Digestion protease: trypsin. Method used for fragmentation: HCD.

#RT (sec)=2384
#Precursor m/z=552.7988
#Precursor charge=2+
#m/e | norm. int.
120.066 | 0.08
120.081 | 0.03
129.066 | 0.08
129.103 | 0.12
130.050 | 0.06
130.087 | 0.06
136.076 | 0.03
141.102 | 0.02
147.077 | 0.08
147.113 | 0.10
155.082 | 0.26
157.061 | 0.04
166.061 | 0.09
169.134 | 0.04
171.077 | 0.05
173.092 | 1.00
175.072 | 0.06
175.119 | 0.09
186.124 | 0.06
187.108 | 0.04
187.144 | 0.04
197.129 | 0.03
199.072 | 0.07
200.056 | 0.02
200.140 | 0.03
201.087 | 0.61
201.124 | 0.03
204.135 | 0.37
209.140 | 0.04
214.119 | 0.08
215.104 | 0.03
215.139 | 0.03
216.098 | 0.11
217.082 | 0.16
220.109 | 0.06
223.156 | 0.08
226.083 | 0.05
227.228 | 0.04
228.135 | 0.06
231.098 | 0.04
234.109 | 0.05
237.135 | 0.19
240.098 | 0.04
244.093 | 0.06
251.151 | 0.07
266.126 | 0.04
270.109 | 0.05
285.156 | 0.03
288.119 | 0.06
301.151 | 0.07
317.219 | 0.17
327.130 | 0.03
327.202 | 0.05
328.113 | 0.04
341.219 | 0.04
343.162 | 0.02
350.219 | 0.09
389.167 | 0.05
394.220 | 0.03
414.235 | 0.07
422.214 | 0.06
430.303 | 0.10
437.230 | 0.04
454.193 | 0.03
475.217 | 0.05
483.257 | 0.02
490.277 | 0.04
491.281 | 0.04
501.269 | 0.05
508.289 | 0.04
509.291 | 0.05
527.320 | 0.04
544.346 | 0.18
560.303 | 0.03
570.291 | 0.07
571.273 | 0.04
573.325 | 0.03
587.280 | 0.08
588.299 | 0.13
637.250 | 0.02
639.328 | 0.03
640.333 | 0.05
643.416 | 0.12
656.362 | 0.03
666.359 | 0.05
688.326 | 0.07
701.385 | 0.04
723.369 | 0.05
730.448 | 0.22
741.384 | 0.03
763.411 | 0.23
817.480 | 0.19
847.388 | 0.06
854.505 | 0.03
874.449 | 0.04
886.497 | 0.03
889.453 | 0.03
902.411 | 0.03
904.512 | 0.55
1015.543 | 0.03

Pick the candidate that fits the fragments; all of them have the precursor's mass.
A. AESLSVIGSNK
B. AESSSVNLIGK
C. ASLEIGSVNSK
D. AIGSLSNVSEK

Best fit: B
Matched b and y ions: 5 for A, 11 for B, 1 for C and 1 for D.

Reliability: very high
Ions assigned: 147.113 y1; 204.135 y2; 317.219 y3; 430.303 y4; 544.346 y5; 643.416 y6; 730.448 y7; 817.480 y8; 904.512 y9; 201.087 b2; 288.119 b3; 129.103 y1-H2O; 130.087 y1-NH3; 186.124 y2-H2O; 187.108 y2-NH3; 527.320 y5-NH3; 886.497 y9-H2O; 1015.543 y10-H2O; 270.109 b3-H2O; 173.092 a2; 147.077 int(SS-CO); 157.061 int(SS-H2O); 175.072 int(SS); 199.072 int(ES-H2O); 200.140 int(NL-CO); 214.119 int(VN); 217.082 int(ES); 228.135 int(NL); 301.151 int(SVN); 327.202 int(VNL); 341.219 int(NLI); 414.235 int(SVNL)